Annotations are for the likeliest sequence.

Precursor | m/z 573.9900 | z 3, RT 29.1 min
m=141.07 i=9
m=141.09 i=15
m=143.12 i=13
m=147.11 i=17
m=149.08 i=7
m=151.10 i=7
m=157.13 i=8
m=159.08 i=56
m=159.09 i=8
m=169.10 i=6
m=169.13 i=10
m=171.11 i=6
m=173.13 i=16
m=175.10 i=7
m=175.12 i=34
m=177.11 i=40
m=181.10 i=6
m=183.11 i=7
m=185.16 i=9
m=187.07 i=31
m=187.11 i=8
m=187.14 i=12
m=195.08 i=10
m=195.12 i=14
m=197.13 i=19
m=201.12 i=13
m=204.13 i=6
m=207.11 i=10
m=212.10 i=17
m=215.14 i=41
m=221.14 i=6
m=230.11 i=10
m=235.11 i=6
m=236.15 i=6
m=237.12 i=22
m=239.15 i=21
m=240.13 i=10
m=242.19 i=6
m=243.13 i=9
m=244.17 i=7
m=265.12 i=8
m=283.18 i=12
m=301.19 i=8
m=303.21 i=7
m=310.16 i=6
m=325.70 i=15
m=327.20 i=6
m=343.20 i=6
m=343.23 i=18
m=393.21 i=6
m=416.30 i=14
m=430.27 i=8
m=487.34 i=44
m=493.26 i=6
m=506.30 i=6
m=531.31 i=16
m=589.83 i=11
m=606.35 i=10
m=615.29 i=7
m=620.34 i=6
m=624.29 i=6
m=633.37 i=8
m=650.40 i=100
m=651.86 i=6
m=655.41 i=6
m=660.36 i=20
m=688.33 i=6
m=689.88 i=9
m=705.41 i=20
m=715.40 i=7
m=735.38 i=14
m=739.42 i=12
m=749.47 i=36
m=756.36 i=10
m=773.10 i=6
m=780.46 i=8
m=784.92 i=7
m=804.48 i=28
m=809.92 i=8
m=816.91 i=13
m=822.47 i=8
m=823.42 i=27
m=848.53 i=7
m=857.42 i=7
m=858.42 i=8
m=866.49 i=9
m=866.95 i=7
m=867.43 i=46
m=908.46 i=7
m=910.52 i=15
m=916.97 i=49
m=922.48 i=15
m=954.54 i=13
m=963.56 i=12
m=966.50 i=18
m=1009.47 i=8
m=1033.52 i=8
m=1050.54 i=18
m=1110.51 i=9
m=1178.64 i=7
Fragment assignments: 147.11: y1 | 343.23: y3 | 430.27: y4 | 531.31: y5 | 660.36: y6 | 823.42: y7 | 922.48: y8 | 1050.54: y9 | 1178.64: y10 | 589.83: y10++ | 689.88: y12++ | 739.42: y13++ | 243.13: b2 | 1033.52: y9-NH3 | 780.46: b7-H2O | 215.14: a2
Candidate sequences: {"EIVSIKQVYETSPVK": "99%"}
Elemental formula: C78H130N18O25 | Monoisotopic mass: 1718.9455 Da | Mass error: +1.6 ppm | Explained intensity: 17% | Organism: Drosophila melanogaster | Precursor neutral mass: 1718.948 Da | Peptide ends: one end was not made by the enzyme | Stretches of unproven order: E1-I2, S4-I5, P13-V14

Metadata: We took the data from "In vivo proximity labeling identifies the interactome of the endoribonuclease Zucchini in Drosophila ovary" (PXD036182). organism=Drosophila melanogaster. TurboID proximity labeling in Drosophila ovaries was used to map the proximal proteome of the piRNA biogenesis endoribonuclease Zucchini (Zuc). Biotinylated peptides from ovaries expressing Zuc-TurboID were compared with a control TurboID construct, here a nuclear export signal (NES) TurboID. Recorded for this sample: material: ovary; genotype: transgenic Zucchini-TurboID; treatment: bait: Zucchini-TurboID; extract: streptavidin-enriched biotinylated peptides. The proteins underwent trypsin digestion. Instrument and fragmentation method: Orbitrap Eclipse, HCD.